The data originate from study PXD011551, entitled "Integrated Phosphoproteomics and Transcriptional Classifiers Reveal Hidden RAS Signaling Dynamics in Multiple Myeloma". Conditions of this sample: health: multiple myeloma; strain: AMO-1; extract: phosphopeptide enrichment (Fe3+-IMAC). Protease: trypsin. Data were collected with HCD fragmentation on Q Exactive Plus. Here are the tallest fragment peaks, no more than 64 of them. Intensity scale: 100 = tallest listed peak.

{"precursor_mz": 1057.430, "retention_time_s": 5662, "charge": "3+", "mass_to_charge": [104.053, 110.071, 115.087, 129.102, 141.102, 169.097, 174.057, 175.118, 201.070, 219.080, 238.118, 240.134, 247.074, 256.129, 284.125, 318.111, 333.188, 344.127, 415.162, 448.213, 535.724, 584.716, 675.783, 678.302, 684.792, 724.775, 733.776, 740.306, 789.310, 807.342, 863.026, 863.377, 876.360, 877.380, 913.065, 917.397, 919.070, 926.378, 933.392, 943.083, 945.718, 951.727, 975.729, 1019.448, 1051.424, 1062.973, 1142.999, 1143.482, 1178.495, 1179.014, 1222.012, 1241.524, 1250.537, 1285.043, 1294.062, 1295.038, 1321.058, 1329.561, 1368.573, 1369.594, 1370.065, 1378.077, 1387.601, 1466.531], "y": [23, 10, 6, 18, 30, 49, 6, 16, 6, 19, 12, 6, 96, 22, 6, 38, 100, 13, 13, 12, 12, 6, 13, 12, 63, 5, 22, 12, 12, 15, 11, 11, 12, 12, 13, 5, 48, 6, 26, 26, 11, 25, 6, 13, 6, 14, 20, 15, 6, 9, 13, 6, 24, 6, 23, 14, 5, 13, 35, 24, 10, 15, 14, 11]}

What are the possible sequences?
1. MDAPASGSAC(cam)SGLNKQEPGGSHGS(ph)ETEDTGR (prob. 0.99)

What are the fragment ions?
imm M 104.053, imm H 110.071, AP-CO internal 141.102, AP internal 169.097, y1 175.118, a2 219.080, PAS-H2O internal 238.118, APA internal 240.134, b2 247.074, PAS internal 256.129, DAP internal 284.125, b3 318.111, y3 333.188, b4 415.162, y4 448.213, y10-H3PO4^2 535.724, y10^2 584.716, y6 678.302, y14-H3PO4^2 684.792, y14-H2O^2 724.775, y14^2 733.776, y7 807.342, y8-H3PO4 876.360, y17-H3PO4^2 877.380, y17^2 926.378, y9-H3PO4 933.392, y28^3 951.727, y20-H3PO4^2 1019.448, prec-H2O^3 1051.424, y21-H3PO4^2 1062.973, y22-H3PO4^2 1142.999, y23-H3PO4^2 1178.495, y24-H3PO4^2 1222.012, y25-H3PO4^2 1250.537, y26-H3PO4^2 1294.062, y27-H3PO4^2 1329.561, y14-H3PO4 1368.573, y27-NH3^2 1370.065, y28-H3PO4^2 1378.077, y14 1466.531